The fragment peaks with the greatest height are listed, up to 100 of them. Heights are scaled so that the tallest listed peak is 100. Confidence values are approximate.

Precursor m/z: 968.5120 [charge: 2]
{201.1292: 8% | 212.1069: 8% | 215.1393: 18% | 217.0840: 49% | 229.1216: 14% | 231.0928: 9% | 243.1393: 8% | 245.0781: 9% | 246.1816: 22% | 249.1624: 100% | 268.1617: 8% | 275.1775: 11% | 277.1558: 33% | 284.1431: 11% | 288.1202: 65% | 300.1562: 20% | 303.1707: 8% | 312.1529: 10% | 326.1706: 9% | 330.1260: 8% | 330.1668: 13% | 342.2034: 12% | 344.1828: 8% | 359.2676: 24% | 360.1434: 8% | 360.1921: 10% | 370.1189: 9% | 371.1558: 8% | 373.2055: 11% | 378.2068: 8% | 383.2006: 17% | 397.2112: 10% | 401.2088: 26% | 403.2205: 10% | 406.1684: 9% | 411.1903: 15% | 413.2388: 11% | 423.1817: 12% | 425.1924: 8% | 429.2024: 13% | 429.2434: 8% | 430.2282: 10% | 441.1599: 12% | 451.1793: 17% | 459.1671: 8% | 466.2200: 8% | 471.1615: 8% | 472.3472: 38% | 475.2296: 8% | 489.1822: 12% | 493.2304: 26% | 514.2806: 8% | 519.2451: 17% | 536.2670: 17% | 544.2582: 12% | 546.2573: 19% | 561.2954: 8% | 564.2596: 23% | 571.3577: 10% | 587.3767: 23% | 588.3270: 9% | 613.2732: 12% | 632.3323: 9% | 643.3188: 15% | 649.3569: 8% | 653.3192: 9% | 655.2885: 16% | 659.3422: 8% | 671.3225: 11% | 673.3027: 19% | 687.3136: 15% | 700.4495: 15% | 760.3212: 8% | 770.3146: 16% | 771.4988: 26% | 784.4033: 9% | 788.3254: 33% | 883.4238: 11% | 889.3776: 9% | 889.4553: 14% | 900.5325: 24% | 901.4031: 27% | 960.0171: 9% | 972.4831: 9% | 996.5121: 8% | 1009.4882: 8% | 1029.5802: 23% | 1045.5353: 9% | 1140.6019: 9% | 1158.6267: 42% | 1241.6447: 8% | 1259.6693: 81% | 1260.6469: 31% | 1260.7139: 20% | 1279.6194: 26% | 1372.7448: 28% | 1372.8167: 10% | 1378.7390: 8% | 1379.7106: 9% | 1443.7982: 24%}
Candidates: {"YITDALTEEEALDILVK": 0.99}
Modified residues: none | Molecular formula: C87H142N18O31 | Calculated monoisotopic mass: 1935.0088 Da | Mass error: +0.3 ppm | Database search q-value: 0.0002 | Stretches of unproven order: Y1-I2, V16-K17
Fragment matches:
246.18 y2
249.16 a2
277.16 b2
288.12 int TDA
300.16 int DAL
312.15 int ITD-H2O
326.17 int LTE-H2O
330.17 int ITD
342.20 int LDI
344.18 int LTE
359.27 y3
360.14 int TEE
360.19 b3-H2O
378.21 b3
413.24 int ALDI
472.35 y4
489.18 int TEEE
493.23 b4
546.26 b5-H2O
564.26 b5
587.38 y5
659.34 b6-H2O
700.45 y6
771.50 y7
900.53 y8
960.02 p-NH3^2
1029.58 y9
1140.60 y10-H2O
1158.63 y10
1241.64 y11-H2O
1259.67 y11
1372.74 y12
1443.80 y13

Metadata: Sample origin: Oncorhynchus mykiss. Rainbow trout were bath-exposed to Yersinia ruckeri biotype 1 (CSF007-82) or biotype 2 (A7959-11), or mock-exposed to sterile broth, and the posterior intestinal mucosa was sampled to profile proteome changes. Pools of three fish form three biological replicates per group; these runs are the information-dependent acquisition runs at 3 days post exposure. Experimental condition: material: posterior intestinal mucosa; treatment: Yersinia ruckeri biotype 2 (A7959-11) bath exposure; time: 3 days post exposure; extract: FASP tryptic digest. The enzyme used for digestion was trypsin. The measurements were made on TripleTOF 5600.